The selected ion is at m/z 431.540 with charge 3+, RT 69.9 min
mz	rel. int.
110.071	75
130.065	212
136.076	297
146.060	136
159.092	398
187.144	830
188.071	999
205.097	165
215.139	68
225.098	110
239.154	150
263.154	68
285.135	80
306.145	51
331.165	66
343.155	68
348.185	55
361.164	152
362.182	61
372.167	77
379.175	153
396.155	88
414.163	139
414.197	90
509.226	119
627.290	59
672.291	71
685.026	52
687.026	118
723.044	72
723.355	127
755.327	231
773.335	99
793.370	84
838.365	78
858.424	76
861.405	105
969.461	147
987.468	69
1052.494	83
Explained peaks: 187.144 -> a2, 159.092 -> imm W, 136.076 -> imm Y, 205.097 -> y1, 969.461 -> b8-H2O, 723.355 -> b6, 509.226 -> internal-SHFH, 372.167 -> internal-SHF, 110.071 -> imm H, 987.468 -> b8, 215.139 -> b2, 362.182 -> b6++, 306.145 -> y2
Sequence: TISHFHYTTW, 90%
Share of listed intensity explained: 40%; Backbone bonds with an ion: 4 of 9; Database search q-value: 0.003; Neutral mass: 1291.598 Da; Order not fixed by the main ion series: T1-I2, S3-H6, Y7-T8

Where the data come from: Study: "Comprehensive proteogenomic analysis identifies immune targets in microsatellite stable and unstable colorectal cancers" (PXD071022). Sample origin: Homo sapiens. Conditions of this sample: material: primary tumor tissue (large intestine); clinical group: colorectal adenocarcinoma; extract: HLA class I peptides (W6/32 immunoprecipitation). No protease step here; the peptides were measured undigested. The mass spectrometer used for acquisition was Orbitrap Ascend.